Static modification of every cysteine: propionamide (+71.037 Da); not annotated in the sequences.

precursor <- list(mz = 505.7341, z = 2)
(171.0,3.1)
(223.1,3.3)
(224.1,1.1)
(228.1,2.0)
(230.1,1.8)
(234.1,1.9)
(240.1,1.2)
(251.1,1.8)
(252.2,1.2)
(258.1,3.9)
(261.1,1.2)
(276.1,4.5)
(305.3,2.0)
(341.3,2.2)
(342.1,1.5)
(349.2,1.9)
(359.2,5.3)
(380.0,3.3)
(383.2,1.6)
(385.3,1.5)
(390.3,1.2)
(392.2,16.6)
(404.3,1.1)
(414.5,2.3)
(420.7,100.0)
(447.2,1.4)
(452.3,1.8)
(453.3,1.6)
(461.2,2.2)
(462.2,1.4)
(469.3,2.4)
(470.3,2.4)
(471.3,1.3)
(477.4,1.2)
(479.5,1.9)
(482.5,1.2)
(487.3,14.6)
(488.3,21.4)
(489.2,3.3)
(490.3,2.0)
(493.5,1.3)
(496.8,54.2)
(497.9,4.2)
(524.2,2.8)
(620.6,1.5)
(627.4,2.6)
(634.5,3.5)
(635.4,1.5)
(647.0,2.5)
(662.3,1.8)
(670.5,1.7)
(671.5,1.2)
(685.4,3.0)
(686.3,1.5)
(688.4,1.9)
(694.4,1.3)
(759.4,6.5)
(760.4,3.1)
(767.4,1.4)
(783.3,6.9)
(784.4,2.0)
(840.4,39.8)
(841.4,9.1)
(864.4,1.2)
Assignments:
783.3,y6
392.2,y6(2+)
840.4,y7
420.7,y7(2+)
171.0,b2
496.8,prec-H2O(2+)
784.4,y6+i
841.4,y7+i
Top hit: GIGPCYSDK (confident)
Calculated mass: 1009.4539 Da
Backbone bonds with an ion: 2 of 8
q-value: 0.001
Observed mass: 1009.454 Da
Residues the ladder does not order: G1-I2, P4-K9

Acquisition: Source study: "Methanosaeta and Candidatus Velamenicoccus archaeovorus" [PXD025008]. Recorded for this sample: run type: fraction series; organism: Methanosaeta and Candidatus Velamenicoccus archaeovorus (enrichment culture); material: cells; medium: methanogenic medium with limonene as carbon source; extract: 10 000 S pellet (10kS cells); fraction: gel slice 02. Peptides were generated by digestion with trypsin. Mass spectrometer: LTQ Orbitrap Velos. Fragmentation method: CID. Fragments were measured at unit resolution, so match them within 0.5 m/z.